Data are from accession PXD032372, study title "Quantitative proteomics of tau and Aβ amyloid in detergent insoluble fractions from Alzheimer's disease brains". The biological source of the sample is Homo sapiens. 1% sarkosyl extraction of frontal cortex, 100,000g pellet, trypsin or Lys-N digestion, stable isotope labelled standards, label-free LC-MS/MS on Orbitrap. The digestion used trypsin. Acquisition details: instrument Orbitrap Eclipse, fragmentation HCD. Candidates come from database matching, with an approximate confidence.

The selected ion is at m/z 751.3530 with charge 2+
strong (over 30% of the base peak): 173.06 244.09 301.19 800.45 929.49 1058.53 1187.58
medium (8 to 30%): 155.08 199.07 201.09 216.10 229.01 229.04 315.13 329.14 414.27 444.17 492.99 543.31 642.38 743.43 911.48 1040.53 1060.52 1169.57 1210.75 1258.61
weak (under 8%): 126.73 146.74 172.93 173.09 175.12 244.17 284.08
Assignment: DGAAEEEGTVELGPK (99%)
Modifications: none
Mass error: -2.0 ppm
Matched intensity: 87%
Backbone bonds with an ion: 12 of 14
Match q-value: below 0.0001
Protein's organism: Homo sapiens
Measured neutral mass: 1500.691 Da
Order not shown by the fragments: D1-G2, P14-K15
What each peak is:
ion	m/z
y2	244.17
y3	301.19
y4	414.27
y5	543.31
y6	642.38
y7	743.43
y8	800.45
y9	929.49
y10	1058.53
y11	1187.58
y12	1258.61
b2	173.06
b3	244.09
b4	315.13
b5	444.17
y9-H2O	911.48
y10-H2O	1040.53
y11-H2O	1169.57
a3	216.10
int GP	155.08
int AE-CO	173.09
int AE	201.09
int GAAE	329.14